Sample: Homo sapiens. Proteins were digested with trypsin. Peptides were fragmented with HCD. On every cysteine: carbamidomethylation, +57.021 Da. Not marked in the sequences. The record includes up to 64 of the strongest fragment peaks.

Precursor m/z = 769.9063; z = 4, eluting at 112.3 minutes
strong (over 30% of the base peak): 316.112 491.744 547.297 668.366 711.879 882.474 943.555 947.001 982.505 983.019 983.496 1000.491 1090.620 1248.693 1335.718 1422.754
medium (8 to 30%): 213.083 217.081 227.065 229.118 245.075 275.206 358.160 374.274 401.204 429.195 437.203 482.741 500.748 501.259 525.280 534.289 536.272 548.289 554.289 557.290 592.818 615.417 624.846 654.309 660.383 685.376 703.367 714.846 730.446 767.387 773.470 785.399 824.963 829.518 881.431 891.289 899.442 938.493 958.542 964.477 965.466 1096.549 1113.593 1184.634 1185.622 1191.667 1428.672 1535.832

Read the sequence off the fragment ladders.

The 4+ precursor ion, m/z 769.9063, has neutral mass 3075.596 Da.

The y series is read from the C-terminus and starts from water plus a proton (19.018):
y2 275.206: +256.188 = a gap consistent with K + K
y3 374.274: +99.068 = V
y5 615.417: +241.143 = perhaps L/I + Q (order unknown)
y6 730.446: +115.029 = D
y7 829.518: +99.072 = V
y8 943.555: +114.037 = N
y9 1090.620: +147.065 = F
y10 1191.667: +101.047 = T
y11 1248.693: +57.026 = G
y12 1335.718: +87.025 = S
y13 1422.754: +87.036 = S
y14 1535.832: +113.078 = L/I
Final y -> MH+: 1540.77 = an open gap

b series, N-terminal residue first, counted from a proton (1.007):
b2 245.075: +244.068 = perhaps D + E (order unknown)
b3 316.112: +71.037 = A
b4 429.195: +113.083 = L/I
b5 557.290: +128.095 = K
b7 785.399: +228.109 = perhaps D + L/I, or E + V, or M + P (order unknown)
b8 899.442: +114.043 = N
b9 1000.491: +101.049 = T
b(n) 1428.672: +428.181 = an open gap

The complement of y 1535.832 lies 113.11 from b 1428.672: L/I

Reading, N- to C-terminus: [244.068]ALK[228.109]NT[428.181]LLSSGTFNVD[241.143]V[256.188] (unresolved stretches are given as masses). L is written for L/I.

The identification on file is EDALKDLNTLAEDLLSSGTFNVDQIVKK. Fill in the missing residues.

244.068 Da is ED, whose residues add up to 244.070.
228.109 Da is DL, whose residues add up to 228.111.
428.181 Da is LAED, whose residues add up to 428.191.
241.143 Da is QI, whose residues add up to 241.143.
256.188 Da is KK, whose residues add up to 256.190.
Peptide mass: 3075.598 Da (calculated).

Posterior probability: 0.99
Fragment ions: 275.21 is y2 +KK, 374.27 is y3 +V, 615.42 is y5 +QI, 730.45 is y6 +D, 829.52 is y7 +V, 943.56 is y8 +N, 1090.62 is y9 +F, 1191.67 is y10 +T, 1248.69 is y11 +G, 624.85 is y11(2+), 1335.72 is y12 +S, 668.37 is y12(2+), 1422.75 is y13 +S, 711.88 is y13(2+), 1535.83 is y14 +L, 824.96 is y15(2+) +L, 882.47 is y16(2+) +D, 947.00 is y17(2+) +E, 982.51 is y18(2+) +A, 245.08 is b2 +ED, 316.11 is b3 +A, 429.20 is b4 +L, 557.29 is b5 +K, 785.40 is b7 +DL, 899.44 is b8 +N, 1000.49 is b9 +T, 500.75 is b9(2+), 1428.67 is b13, 714.85 is b13(2+), 703.37 is y13-NH3(2+), 938.49 is y17-NH3(2+), 227.07 is b2-H2O, 654.31 is b6-H2O, 767.39 is b7-H2O, 881.43 is b8-H2O, 491.74 is b9-H2O(2+), 1096.55 is b10-NH3, 548.29 is b10-H2O(2+), 217.08 is a2, 401.20 is a4, 229.12 is int(DL), 358.16 is int(EDL)